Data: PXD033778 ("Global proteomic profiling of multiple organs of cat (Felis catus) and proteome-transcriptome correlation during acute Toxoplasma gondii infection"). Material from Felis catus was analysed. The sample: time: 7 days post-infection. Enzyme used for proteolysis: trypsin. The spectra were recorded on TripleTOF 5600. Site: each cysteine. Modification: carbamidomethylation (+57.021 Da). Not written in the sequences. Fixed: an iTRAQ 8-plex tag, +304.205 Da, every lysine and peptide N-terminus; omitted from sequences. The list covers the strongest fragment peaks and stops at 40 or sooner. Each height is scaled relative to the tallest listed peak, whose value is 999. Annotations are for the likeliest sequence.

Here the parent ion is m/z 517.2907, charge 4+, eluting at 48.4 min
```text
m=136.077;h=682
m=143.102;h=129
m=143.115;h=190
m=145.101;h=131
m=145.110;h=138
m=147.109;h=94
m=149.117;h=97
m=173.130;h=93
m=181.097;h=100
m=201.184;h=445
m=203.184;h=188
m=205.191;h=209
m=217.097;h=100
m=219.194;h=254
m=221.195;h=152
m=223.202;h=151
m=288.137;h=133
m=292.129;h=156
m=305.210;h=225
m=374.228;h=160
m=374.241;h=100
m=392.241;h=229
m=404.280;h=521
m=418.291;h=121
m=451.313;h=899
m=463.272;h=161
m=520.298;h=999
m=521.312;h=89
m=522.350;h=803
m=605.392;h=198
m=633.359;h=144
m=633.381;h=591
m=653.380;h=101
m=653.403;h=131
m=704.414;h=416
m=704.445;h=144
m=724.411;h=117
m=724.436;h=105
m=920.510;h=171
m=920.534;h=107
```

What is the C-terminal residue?
K, lysine.

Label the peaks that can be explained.
520.298,b3
451.313,y1
522.350,y2
136.077,imm. Y
633.381,b4
704.414,b5
392.241,b1
305.210,whole tag
920.510,b7-H2O
463.272,b2

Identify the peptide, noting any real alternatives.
{"SAGLAFSLYQAMAK": "99%"}

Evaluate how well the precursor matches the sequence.
With a calculated m/z of 517.2946, the error comes to -7.5 ppm.

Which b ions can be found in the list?
b1, b2, b3, b4 and b5.

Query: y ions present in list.
y1 and y2.

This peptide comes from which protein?
Serpin H1 (SERPINH1, A0ABI7YBK5), residues 105 to 118.